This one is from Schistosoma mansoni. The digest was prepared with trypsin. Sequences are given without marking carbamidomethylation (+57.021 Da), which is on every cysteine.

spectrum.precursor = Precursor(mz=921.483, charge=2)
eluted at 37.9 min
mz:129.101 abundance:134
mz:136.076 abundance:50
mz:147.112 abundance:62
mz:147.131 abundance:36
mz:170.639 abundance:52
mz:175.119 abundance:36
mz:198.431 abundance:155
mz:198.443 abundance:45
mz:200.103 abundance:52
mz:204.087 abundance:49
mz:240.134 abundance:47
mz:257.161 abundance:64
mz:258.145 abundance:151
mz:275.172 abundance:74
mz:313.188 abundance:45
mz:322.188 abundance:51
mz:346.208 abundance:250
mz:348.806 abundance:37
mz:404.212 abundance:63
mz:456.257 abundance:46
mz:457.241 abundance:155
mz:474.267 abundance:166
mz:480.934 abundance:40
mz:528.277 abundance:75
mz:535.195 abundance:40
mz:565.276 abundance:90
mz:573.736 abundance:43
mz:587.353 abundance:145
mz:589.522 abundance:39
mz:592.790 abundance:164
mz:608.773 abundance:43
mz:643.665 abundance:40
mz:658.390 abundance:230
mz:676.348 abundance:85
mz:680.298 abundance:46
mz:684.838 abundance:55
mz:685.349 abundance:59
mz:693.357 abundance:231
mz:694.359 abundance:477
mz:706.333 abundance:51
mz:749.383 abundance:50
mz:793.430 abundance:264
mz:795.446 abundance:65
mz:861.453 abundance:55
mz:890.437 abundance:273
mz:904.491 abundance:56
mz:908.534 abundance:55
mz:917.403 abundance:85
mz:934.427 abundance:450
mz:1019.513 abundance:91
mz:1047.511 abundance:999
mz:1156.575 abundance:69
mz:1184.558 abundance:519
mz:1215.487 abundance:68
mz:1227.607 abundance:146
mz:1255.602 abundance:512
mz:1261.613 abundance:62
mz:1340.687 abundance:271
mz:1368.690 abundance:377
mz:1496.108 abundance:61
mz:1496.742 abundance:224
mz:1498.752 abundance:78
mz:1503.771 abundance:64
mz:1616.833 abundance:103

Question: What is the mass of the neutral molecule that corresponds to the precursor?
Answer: By the relation M = (m/z − 1.00728) × 2, M is 1840.951 Da.

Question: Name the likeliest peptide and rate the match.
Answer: RLEEYNELHALQAQK
Conf.: 0.99

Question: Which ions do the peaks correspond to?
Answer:
b8	1047.511
b9	1184.558
b10	1255.602
b7	934.427
b11	1368.690
a11	1340.687
y3	346.208
y6	658.390
b12	1496.742
y4	474.267
b9^2+	592.790
y4-NH3	457.241
y2-NH3	258.145
a10	1227.607
y5	587.353
y1-H2O	129.101
a8	1019.513
b7-NH3	917.403
b4	528.277
y2	275.172
a9	1156.575
y7	795.446
y2-H2O	257.161
y1	147.112
y8	908.534
b11^2+	684.838
int(QA)	200.103
int(LHA)	322.188
immonium Y	136.076
y4-H2O	456.257
int(ALQ)	313.188

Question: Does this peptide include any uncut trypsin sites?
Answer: Yes: after R1 (1 in all).